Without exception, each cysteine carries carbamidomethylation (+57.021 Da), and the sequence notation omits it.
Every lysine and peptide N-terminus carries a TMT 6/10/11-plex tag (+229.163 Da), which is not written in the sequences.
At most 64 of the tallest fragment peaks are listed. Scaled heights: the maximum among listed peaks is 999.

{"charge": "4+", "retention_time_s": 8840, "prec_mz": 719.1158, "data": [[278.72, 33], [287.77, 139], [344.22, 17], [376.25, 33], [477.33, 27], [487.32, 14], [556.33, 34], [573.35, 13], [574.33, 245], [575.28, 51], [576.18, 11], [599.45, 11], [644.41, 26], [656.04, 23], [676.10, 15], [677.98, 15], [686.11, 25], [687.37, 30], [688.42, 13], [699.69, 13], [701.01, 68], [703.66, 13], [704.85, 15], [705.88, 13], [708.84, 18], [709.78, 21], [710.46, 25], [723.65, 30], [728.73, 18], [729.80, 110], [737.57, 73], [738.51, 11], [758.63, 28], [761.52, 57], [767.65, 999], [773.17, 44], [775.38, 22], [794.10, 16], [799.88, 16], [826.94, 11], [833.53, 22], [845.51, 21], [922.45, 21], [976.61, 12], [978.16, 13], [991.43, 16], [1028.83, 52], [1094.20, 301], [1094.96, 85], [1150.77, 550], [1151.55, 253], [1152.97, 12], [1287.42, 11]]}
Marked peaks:
- 376.25: y1
- 477.33: y2
- 574.33: y3
- 287.77: y3++
- 687.37: y4
- 737.57: y12++
- 775.38: b5
- 922.45: b6
- 729.80: b11++
- 773.17: b12++
- 1028.83: b17++
- 1094.20: b18++
- 1150.77: b19++
- 556.33: y3-H2O
- 575.28: y3 M+1
- 688.42: y4 M+1
Possible peptides:
1. N(+0.98)GLPYFSYDLGSGDTHTMIPTK (confidence 95%)
Formula: C124[13C]8H199N27[15N]2O40S
Monoisotopic mass: 2872.4359 Da
Precursor mass error: -0.6 ppm
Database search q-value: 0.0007
Protein: Laminin subunit alpha-2 (LAMA2, P24043)
Position in protein: 2820-2841

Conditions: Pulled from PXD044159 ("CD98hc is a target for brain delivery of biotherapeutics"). The sample is from Homo sapiens. Protein digestion was performed with trypsin. Acquired on Orbitrap Fusion with CID. Fragment masses are of low resolution, good to about 0.5 m/z.